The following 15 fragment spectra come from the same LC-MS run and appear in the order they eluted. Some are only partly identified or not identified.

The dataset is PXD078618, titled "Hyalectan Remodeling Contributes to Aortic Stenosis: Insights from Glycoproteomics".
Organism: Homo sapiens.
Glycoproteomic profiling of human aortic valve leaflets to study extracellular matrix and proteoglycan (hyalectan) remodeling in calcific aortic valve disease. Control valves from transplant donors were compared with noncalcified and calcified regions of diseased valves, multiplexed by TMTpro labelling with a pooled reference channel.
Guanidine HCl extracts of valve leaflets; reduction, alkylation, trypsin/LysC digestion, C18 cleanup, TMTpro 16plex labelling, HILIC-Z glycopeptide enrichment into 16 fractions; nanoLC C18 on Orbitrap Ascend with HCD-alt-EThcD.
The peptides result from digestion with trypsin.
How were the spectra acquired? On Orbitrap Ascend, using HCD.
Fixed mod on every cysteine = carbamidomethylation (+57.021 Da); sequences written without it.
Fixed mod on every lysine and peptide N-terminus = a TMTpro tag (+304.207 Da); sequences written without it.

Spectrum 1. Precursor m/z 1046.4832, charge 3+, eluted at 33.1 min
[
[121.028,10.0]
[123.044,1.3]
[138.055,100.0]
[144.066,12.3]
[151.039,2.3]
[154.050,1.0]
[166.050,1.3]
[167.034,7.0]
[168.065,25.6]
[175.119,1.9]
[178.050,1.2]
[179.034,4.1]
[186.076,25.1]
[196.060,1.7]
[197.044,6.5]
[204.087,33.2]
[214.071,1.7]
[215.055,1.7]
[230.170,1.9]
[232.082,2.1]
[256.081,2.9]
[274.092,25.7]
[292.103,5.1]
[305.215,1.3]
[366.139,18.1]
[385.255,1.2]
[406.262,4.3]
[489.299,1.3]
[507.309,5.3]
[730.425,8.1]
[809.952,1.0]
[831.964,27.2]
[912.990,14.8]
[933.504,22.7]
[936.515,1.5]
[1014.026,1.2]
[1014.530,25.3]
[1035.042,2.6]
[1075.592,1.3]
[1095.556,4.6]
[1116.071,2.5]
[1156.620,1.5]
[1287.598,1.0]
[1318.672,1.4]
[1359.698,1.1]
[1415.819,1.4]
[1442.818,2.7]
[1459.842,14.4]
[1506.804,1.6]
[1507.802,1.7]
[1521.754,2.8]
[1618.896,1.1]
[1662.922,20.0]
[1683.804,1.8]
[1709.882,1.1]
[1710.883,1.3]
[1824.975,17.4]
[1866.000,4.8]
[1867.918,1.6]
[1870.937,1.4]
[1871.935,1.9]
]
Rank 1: TTPPTTATPIR, carrying O-linked sugar of composition HexNAc3Hex3NeuAc2 (+1677.587 Da) at an undetermined site (confidence 0.90)
Peak assignments: oxonium HexNAc fragment = 138.055, oxonium HexNAc fragment = 144.066, oxonium HexNAc-2H2O = 168.065, y1 = 175.119, oxonium HexNAc-H2O = 186.076, oxonium HexNAc = 204.087, oxonium NeuAc-H2O = 274.092, oxonium NeuAc = 292.103, cleaved tag = 305.215, oxonium HexHexNAc = 366.139, y3 = 385.255, b1 = 406.262, b2-H2O = 489.299, b2 = 507.309, Y0^2+ = 730.425, Y1^2+ = 831.964, y9-NH3 = 936.515, b8 = 1075.592, Y0 = 1459.842, Y1 = 1662.922

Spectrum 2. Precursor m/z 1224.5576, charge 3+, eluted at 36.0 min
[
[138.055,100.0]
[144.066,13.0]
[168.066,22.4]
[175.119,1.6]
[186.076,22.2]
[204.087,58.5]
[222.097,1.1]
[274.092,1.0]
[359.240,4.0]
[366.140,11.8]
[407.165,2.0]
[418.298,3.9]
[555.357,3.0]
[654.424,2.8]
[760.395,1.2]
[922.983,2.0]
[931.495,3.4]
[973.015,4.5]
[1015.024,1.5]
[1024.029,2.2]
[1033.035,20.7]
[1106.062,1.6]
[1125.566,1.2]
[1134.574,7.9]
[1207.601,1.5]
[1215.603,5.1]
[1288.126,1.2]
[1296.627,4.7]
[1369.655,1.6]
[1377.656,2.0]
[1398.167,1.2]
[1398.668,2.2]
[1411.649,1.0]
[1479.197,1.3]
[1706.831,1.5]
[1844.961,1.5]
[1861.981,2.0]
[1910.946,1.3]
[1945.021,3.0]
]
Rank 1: LHVGNYN[Glycan:HexNAc5Hex4Fuc1]GTAGDALR (confidence 0.90)
Peak assignments: oxonium HexNAc fragment = 138.055, oxonium HexNAc fragment = 144.066, oxonium HexNAc-2H2O = 168.066, y1 = 175.119, oxonium HexNAc-H2O = 186.076, oxonium HexNAc = 204.087, y3 = 359.240, oxonium HexHexNAc = 366.140, b1 = 418.298, b2 = 555.357, b3 = 654.424, y8 = 760.395, Y0^2+ = 931.495, Y1^2+ = 1033.035, Y1+Fuc^2+ = 1106.062, Y2^2+ = 1134.574, Y2+Fuc^2+ = 1207.601, Y3^2+ = 1215.603, Y4^2+ = 1296.627, Y5^2+ = 1377.656, Y0 = 1861.981

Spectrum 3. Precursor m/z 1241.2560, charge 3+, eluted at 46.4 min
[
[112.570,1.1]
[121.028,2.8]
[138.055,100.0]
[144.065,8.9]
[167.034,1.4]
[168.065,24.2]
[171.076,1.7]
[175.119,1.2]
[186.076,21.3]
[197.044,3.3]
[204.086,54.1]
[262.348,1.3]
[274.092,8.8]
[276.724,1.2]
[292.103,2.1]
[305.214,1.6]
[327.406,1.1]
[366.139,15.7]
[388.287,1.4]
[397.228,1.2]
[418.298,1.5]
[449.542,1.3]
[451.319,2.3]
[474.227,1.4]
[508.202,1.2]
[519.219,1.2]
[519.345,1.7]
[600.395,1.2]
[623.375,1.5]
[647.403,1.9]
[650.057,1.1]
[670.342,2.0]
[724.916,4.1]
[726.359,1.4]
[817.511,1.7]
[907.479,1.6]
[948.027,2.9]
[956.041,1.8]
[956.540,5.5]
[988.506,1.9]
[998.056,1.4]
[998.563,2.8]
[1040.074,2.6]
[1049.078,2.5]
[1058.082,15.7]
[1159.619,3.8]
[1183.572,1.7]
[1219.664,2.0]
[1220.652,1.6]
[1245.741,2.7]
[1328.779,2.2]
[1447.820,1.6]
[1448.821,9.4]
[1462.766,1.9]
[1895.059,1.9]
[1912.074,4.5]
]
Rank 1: LTQGICLEQNK plus an N-glycan near 1810 Da; its composition is open (confidence 0.90)
Peak assignments: oxonium HexNAc fragment = 138.055, oxonium HexNAc fragment = 144.065, oxonium HexNAc-2H2O = 168.065, oxonium HexNAc-H2O = 186.076, oxonium HexNAc = 204.086, cleaved tag = 305.214, oxonium HexHexNAc = 366.139, b1 = 418.298, y1 = 451.319, b2 = 519.345, b3 = 647.403, b5 = 817.511, Y0^2+ = 956.540, Y1^2+ = 1058.082, Y2^2+ = 1159.619, b8 = 1219.664, Y0 = 1912.074

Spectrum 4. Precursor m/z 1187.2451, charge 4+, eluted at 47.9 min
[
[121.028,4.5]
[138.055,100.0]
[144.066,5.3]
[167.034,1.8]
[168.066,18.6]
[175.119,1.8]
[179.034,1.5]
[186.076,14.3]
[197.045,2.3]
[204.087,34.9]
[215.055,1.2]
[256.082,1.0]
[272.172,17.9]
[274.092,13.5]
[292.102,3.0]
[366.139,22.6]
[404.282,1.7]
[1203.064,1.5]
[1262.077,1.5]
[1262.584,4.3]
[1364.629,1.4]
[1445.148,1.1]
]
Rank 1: not identified

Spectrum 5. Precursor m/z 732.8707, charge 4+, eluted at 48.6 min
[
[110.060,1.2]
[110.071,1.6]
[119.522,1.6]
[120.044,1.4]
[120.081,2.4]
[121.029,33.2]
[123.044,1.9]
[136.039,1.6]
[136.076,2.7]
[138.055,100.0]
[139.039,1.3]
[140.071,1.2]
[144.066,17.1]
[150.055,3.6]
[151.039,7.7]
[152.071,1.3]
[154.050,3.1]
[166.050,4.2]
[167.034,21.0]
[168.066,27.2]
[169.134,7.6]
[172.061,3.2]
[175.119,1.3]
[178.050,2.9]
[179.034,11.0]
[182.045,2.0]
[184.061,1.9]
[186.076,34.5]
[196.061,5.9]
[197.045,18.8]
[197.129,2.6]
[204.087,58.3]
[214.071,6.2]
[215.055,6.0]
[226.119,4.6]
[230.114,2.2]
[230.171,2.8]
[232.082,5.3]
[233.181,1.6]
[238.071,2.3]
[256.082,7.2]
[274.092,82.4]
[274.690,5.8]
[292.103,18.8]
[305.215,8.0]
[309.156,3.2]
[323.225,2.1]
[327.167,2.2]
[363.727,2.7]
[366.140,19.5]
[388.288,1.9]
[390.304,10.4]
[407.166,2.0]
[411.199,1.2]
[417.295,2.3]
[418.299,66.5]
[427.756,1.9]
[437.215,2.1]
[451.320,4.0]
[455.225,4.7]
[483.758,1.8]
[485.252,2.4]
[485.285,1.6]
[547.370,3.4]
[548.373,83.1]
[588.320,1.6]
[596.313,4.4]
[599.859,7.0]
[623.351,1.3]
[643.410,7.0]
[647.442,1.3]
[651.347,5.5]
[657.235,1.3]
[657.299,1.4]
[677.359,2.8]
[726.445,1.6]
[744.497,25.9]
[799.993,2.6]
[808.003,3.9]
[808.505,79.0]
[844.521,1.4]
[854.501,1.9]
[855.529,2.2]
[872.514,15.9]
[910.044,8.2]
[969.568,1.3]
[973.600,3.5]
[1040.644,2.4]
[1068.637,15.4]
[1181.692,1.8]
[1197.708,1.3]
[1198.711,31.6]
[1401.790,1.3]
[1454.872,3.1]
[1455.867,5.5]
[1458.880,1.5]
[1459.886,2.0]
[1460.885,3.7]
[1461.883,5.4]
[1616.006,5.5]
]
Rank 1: IPQT[Glycan:O-HexNAc2Hex2NeuAc2]QPVPK (confidence 0.90)
Peak assignments: oxonium HexNAc fragment = 138.055, oxonium HexNAc fragment = 144.066, oxonium HexNAc-2H2O = 168.066, int PV-CO = 169.134, oxonium HexNAc-H2O = 186.076, int PV = 197.129, oxonium HexNAc = 204.087, int PQ = 226.119, int QT = 230.114, oxonium NeuAc-H2O = 274.092, y2^2+ = 274.690, oxonium NeuAc = 292.103, cleaved tag = 305.215, int PQT-H2O = 309.156, int PQT = 327.167, oxonium HexHexNAc = 366.140, a1 = 390.304, b1 = 418.299, y1 = 451.320, int PQTQ = 455.225, y2 = 548.373, y8^2+ = 599.859, b3 = 643.410, y3 = 647.442, int PQTQPV = 651.347, oxonium HexHexNAcNeuAc = 657.235, b4-H2O = 726.445, y4 = 744.497, Y0^2+ = 808.505, a5 = 844.521, b5-H2O = 854.501, y5-NH3 = 855.529, b5 = 872.514, Y1^2+ = 910.044, b6 = 969.568, y6 = 973.600, a7 = 1040.644, b7 = 1068.637, y8-NH3 = 1181.692, y8 = 1198.711, Y0 = 1616.006

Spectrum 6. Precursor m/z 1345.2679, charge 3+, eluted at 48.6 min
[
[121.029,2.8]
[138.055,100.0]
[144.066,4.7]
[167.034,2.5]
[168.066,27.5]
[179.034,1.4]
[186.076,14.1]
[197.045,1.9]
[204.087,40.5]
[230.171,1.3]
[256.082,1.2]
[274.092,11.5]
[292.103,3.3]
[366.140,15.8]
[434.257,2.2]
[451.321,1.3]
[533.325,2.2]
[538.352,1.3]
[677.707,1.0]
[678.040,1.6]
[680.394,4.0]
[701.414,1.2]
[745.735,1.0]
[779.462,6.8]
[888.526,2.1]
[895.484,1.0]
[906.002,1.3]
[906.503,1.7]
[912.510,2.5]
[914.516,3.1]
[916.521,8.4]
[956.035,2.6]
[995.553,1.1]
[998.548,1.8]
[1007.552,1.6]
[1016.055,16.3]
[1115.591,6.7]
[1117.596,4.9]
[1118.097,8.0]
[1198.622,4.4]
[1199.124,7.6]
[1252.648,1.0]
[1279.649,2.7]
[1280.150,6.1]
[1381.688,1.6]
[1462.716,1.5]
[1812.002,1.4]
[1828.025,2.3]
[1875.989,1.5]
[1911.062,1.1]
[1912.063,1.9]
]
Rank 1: EVFVHPN[Glycan:HexNAc4Hex5NeuAc2]YSK picked at isotope +1 (confidence 0.90)
Peak assignments: oxonium HexNAc fragment = 138.055, oxonium HexNAc fragment = 144.066, oxonium HexNAc-2H2O = 168.066, oxonium HexNAc-H2O = 186.076, oxonium HexNAc = 204.087, oxonium NeuAc-H2O = 274.092, oxonium NeuAc = 292.103, oxonium HexHexNAc = 366.140, b1 = 434.257, y1 = 451.321, b2 = 533.325, y2 = 538.352, Y1^3+ = 677.707, Y1^3+ isotope = 678.040, b3 = 680.394, y3 = 701.414, b4 = 779.462, a5 = 888.526, y5-NH3 = 895.484, y5 = 912.510, Y0^2+ = 914.516, b5 = 916.521, Y1^2+ = 1016.055, Y2^2+ = 1117.596, Y2^2+ isotope = 1118.097, Y3^2+ = 1198.622, Y3^2+ isotope = 1199.124, Y4^2+ = 1279.649, Y4^2+ isotope = 1280.150, Y0 = 1828.025

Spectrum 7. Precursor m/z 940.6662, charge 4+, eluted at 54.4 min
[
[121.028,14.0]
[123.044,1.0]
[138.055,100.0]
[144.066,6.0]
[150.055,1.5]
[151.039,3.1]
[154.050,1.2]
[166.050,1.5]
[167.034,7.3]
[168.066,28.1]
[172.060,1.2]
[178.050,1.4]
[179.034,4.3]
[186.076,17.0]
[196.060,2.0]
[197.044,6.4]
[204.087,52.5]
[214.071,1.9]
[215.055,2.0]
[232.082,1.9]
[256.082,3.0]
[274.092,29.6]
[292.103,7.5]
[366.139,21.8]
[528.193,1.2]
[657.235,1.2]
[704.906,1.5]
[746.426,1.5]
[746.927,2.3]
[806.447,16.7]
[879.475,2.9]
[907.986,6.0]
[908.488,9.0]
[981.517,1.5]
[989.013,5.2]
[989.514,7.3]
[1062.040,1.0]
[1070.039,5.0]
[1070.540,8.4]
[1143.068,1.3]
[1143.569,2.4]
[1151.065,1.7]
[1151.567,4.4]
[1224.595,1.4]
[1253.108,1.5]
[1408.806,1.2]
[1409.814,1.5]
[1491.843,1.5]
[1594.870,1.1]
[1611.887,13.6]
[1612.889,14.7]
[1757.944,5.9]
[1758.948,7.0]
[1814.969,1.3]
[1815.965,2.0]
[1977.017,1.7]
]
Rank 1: no confident match

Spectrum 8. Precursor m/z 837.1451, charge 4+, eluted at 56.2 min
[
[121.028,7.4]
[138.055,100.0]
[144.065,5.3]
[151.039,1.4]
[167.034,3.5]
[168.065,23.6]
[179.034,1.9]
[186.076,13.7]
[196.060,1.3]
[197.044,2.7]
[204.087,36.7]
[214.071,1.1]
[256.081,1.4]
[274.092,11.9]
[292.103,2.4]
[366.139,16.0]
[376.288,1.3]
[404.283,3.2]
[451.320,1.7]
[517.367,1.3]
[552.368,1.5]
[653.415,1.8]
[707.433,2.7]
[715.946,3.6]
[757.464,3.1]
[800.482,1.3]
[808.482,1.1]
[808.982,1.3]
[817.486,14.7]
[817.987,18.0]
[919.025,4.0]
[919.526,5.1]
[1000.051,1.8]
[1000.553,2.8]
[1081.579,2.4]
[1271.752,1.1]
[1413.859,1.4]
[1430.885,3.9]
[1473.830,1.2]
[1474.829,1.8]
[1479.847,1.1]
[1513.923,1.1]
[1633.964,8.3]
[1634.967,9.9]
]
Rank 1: VLN[Glycan:HexNAc4Hex5NeuAc1]FTTK picked at isotope +1 (confidence 0.90)
Peak assignments: oxonium HexNAc fragment = 138.055, oxonium HexNAc fragment = 144.065, oxonium HexNAc-2H2O = 168.065, oxonium HexNAc-H2O = 186.076, oxonium HexNAc = 204.087, oxonium NeuAc-H2O = 274.092, oxonium NeuAc = 292.103, oxonium HexHexNAc = 366.139, a1 = 376.288, b1 = 404.283, y1 = 451.320, b2 = 517.367, y2 = 552.368, y3 = 653.415, Y0^2+ = 715.946, y4 = 800.482, Y1^2+ = 817.486, Y1^2+ isotope = 817.987, Y2^2+ = 919.025, Y2^2+ isotope = 919.526, Y3^2+ = 1000.051, Y3^2+ isotope = 1000.553, Y0 = 1430.885, Y1 = 1633.964, Y1 isotope = 1634.967

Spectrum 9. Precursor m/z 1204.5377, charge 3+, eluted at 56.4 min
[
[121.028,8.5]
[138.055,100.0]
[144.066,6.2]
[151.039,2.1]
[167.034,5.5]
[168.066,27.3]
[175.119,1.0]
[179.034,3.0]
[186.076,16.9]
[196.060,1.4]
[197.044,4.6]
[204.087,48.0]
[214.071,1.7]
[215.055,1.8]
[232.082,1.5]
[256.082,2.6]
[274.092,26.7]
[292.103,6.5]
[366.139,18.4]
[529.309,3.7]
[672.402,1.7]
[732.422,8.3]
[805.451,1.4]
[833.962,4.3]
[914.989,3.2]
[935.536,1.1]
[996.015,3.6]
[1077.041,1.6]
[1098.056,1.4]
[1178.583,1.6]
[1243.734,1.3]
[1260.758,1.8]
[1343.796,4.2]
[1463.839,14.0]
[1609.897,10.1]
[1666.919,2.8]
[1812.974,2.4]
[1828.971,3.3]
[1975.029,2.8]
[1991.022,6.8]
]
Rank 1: N[Glycan:HexNAc4Hex5Fuc1NeuAc2]LTVPGSLR (confidence 0.90)
Peak assignments: oxonium HexNAc fragment = 138.055, oxonium HexNAc fragment = 144.066, oxonium HexNAc-2H2O = 168.066, y1 = 175.119, oxonium HexNAc-H2O = 186.076, oxonium HexNAc = 204.087, oxonium NeuAc-H2O = 274.092, oxonium NeuAc = 292.103, oxonium HexHexNAc = 366.139, y5 = 529.309, Y1^2+ = 732.422, Y1+Fuc^2+ = 805.451, Y2^2+ = 833.962, Y3^2+ = 914.989, Y4^2+ = 996.015, Y5^2+ = 1077.041, Y0 = 1260.758, Y1 = 1463.839, Y1+Fuc = 1609.897, Y2 = 1666.919, Y2+Fuc = 1812.974, Y3 = 1828.971, Y4 = 1991.022

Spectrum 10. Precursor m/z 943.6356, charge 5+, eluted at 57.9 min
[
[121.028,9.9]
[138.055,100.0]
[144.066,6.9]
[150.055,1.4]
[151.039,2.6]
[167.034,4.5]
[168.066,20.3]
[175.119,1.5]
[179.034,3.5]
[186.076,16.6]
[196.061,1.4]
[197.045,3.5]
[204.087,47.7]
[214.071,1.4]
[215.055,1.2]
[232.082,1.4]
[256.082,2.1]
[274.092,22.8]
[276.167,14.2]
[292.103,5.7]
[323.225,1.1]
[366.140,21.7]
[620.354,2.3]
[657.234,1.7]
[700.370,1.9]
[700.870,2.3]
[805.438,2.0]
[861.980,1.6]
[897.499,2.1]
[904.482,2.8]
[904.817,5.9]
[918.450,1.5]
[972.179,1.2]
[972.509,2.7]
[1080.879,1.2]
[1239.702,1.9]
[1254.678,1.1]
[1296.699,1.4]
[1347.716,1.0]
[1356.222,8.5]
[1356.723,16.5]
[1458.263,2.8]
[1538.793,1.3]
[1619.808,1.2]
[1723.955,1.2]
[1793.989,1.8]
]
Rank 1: KVCQDCPLLAPLN[Glycan:HexNAc4Hex5NeuAc2]DTR picked at isotope +1 (confidence 0.90)
Peak assignments: oxonium HexNAc fragment = 138.055, oxonium HexNAc fragment = 144.066, oxonium HexNAc-2H2O = 168.066, y1 = 175.119, oxonium HexNAc-H2O = 186.076, oxonium HexNAc = 204.087, oxonium NeuAc-H2O = 274.092, y2 = 276.167, oxonium NeuAc = 292.103, oxonium HexHexNAc = 366.140, b5^2+ = 620.354, oxonium HexHexNAcNeuAc = 657.234, b6^2+ = 700.370, b6^2+ isotope = 700.870, b8^2+ = 805.438, b9^2+ = 861.980, b10^2+ = 897.499, Y1^3+ = 904.482, Y1^3+ isotope = 904.817, Y2^3+ = 972.179, Y2^3+ isotope = 972.509, b5 = 1239.702, Y0^2+ = 1254.678, Y1^2+ = 1356.222, Y1^2+ isotope = 1356.723, Y3^2+ = 1538.793, Y4^2+ = 1619.808, b10 = 1793.989

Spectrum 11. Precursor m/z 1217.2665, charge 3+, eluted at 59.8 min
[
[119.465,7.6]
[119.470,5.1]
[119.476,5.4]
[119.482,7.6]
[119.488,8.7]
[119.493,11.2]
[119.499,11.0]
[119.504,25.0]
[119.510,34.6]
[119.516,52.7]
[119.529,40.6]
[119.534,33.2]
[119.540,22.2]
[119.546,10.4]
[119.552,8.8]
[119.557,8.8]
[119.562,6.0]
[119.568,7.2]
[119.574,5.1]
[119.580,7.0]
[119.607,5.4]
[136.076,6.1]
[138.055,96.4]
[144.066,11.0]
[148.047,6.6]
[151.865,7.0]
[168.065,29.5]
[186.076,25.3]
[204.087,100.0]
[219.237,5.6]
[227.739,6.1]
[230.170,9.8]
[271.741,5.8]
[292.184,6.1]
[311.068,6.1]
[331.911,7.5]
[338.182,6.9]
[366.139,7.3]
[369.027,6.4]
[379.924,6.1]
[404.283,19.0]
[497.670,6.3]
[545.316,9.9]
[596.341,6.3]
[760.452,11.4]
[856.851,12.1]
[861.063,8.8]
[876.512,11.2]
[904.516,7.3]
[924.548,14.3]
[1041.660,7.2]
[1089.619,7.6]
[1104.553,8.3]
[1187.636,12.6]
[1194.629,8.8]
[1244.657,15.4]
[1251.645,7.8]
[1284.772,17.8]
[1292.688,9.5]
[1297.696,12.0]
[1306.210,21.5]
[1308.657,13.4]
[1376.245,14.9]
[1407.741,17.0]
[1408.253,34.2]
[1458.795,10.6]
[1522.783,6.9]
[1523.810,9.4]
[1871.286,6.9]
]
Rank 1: VSVNTANVTLGPQLM[Oxidation]EVTVYR carrying about 1038 Da of N-glycan of unsettled composition (confidence 0.90)
Peak assignments: imm. Y = 136.076, oxonium HexNAc fragment = 138.055, oxonium HexNAc fragment = 144.066, oxonium HexNAc-2H2O = 168.065, oxonium HexNAc-H2O = 186.076, oxonium HexNAc = 204.087, y2 = 338.182, oxonium HexHexNAc = 366.139, b1 = 404.283, b6 = 876.512, b8 = 1089.619, y20^2+ = 1104.553, y10-CH4SO = 1187.636, y11-CH4SO = 1244.657, y10 = 1251.645, Y0^2+ = 1306.210, y11 = 1308.657, Y1^2+ = 1407.741, Y1^2+ isotope = 1408.253, y13-CH4SO = 1458.795, y13 = 1522.783

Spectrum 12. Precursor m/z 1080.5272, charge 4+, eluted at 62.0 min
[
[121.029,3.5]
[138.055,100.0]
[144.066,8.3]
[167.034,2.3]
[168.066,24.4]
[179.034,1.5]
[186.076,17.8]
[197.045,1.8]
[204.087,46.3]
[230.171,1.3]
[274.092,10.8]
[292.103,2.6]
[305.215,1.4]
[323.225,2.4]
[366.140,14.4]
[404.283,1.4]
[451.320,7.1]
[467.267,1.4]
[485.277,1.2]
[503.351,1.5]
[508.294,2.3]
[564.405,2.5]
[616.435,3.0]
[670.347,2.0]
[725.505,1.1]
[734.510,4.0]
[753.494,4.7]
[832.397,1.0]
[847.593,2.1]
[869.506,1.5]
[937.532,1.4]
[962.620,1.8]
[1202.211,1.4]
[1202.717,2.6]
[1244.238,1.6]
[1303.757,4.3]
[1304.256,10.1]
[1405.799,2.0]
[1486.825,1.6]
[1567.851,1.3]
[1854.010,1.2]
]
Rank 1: VVLHPN[Glycan:HexNAc4Hex5NeuAc1]YSQVDIGLIK picked at isotope +2 (confidence 0.90)
Peak assignments: oxonium HexNAc fragment = 138.055, oxonium HexNAc fragment = 144.066, oxonium HexNAc-2H2O = 168.066, oxonium HexNAc-H2O = 186.076, oxonium HexNAc = 204.087, oxonium NeuAc-H2O = 274.092, oxonium NeuAc = 292.103, cleaved tag = 305.215, oxonium HexHexNAc = 366.140, b1 = 404.283, y1 = 451.320, b2 = 503.351, y2 = 564.405, b3 = 616.435, y4 = 734.510, b4 = 753.494, y5 = 847.593, Y1^3+ = 869.506, y6 = 962.620, Y0^2+ = 1202.211, Y0^2+ isotope = 1202.717, Y1^2+ = 1303.757, Y1^2+ isotope = 1304.256

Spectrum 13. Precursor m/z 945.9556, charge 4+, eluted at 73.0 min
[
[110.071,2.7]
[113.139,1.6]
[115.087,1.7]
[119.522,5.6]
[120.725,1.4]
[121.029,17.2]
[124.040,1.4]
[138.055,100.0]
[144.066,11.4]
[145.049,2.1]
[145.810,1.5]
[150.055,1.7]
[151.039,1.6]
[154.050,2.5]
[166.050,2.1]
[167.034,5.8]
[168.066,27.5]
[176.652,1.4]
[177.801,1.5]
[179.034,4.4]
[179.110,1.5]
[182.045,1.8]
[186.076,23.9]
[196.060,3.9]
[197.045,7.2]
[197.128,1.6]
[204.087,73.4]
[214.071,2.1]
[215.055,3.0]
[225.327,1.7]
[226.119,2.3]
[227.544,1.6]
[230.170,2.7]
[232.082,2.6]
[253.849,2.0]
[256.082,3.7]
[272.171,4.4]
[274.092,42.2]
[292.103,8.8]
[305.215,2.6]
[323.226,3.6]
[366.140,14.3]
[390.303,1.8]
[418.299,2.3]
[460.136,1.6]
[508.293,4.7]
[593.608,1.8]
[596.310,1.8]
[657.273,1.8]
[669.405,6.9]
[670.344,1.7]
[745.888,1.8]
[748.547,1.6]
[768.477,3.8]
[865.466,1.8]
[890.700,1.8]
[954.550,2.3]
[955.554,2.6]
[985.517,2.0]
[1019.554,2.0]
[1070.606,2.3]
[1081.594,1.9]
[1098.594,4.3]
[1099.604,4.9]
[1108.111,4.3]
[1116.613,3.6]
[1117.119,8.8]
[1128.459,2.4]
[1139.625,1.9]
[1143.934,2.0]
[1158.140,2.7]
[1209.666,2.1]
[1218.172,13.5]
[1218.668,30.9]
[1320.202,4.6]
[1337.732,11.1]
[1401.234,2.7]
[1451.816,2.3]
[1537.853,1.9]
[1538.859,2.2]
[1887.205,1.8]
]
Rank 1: LN[Glycan:HexNAc3Hex4NeuAc1]YSLPTGQWVGVQLPR (confidence 0.90)
Peak assignments: oxonium HexNAc fragment = 138.055, oxonium HexNAc fragment = 144.066, oxonium HexNAc-2H2O = 168.066, oxonium HexNAc-H2O = 186.076, oxonium HexNAc = 204.087, y2 = 272.171, oxonium NeuAc-H2O = 274.092, oxonium NeuAc = 292.103, cleaved tag = 305.215, oxonium HexHexNAc = 366.140, a1 = 390.303, b1 = 418.299, y6 = 669.405, y7 = 768.477, y8 = 954.550, y8 isotope = 955.554, Y0^2+ = 1116.613, Y0^2+ isotope = 1117.119, y10 = 1139.625, Y1^2+ = 1218.172, Y1^2+ isotope = 1218.668, y12 = 1337.732, y14 = 1537.853, y14 isotope = 1538.859

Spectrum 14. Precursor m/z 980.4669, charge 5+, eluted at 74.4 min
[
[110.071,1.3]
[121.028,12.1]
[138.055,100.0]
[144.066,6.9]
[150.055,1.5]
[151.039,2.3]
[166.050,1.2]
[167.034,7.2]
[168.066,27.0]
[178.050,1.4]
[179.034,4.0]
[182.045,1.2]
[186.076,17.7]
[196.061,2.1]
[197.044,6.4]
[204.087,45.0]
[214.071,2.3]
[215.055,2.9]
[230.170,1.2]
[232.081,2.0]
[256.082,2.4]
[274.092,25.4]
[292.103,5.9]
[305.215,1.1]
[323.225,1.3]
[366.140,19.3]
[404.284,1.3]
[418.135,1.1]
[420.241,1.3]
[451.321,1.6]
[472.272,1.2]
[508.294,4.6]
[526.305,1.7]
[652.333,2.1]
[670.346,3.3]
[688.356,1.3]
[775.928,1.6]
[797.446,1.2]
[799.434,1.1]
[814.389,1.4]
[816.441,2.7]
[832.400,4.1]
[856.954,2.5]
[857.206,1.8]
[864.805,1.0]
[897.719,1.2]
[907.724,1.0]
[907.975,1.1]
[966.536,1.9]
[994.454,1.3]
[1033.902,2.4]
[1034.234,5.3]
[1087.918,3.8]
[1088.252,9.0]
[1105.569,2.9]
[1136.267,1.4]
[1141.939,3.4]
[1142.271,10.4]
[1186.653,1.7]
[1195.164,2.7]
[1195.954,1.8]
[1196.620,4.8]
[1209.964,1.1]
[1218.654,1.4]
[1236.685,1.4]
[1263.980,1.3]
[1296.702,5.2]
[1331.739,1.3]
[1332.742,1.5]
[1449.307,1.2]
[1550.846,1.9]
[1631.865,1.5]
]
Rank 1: DLQSLEDILHQVENK, glycosylated (about 2508 Da of glycan, composition uncertain), taking the precursor as the M+1 isotope peak (confidence 0.90)
Peak assignments: imm. H = 110.071, oxonium HexNAc fragment = 138.055, oxonium HexNAc fragment = 144.066, oxonium HexNAc-2H2O = 168.066, oxonium HexNAc-H2O = 186.076, oxonium HexNAc = 204.087, cleaved tag = 305.215, oxonium HexHexNAc = 366.140, b1 = 420.241, y1 = 451.321, Y1^3+ = 864.805, b7 = 1105.569, Y0^2+ = 1195.164, b8 = 1218.654, Y1^2+ = 1296.702, b9 = 1331.739, b9 isotope = 1332.742

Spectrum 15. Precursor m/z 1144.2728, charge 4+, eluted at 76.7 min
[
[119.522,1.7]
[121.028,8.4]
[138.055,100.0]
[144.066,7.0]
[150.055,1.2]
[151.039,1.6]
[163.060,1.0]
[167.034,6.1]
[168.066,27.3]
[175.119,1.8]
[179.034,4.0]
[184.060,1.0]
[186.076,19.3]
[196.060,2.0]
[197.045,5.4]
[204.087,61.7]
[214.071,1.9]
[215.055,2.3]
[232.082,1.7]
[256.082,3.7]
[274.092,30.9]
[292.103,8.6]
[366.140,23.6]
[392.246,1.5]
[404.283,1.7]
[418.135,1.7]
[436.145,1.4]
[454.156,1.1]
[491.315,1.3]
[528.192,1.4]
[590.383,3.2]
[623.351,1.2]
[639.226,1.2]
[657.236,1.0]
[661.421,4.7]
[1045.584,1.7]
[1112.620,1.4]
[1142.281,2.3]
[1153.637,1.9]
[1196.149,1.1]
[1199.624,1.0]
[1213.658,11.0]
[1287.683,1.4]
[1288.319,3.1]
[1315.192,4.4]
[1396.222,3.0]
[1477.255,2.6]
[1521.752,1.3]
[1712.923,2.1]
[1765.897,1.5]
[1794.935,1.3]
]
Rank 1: SVVAPATDGGLNLTSTFLR with an N-glycan of about 2351 Da, composition not settled (confidence 0.90)
Peak assignments: oxonium HexNAc fragment = 138.055, oxonium HexNAc fragment = 144.066, oxonium HexNAc-2H2O = 168.066, y1 = 175.119, oxonium HexNAc-H2O = 186.076, oxonium HexNAc = 204.087, oxonium HexHexNAc = 366.140, b1 = 392.246, b2 = 491.315, oxonium Hex2HexNAc = 528.192, b3 = 590.383, y5 = 623.351, b4 = 661.421, b8 = 1045.584, Y1^2+ = 1213.658, Y2^2+ = 1315.192, Y3^2+ = 1396.222, Y4^2+ = 1477.255